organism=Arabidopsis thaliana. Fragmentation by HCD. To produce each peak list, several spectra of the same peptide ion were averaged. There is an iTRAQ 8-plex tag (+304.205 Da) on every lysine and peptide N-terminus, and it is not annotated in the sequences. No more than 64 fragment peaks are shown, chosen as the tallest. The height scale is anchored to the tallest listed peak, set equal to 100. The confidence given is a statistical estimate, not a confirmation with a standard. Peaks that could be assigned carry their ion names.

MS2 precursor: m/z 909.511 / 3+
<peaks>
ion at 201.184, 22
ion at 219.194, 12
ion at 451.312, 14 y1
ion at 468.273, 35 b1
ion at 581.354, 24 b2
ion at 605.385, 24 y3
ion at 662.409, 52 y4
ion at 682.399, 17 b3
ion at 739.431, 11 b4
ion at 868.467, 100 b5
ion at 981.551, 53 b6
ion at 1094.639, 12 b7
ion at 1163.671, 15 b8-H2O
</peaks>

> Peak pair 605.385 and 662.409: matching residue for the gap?
The separation is 57.024, consistent with glycine (G) at residue mass 57.021.

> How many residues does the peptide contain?
21 amino acid residues.

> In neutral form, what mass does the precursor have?
That works out to 2725.511 Da: (m/z − 1.00728) × 3.

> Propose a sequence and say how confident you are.
1. YLTGEIISVGSEVGQQVGPGK, probability 99%

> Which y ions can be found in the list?
y1, y3 and y4.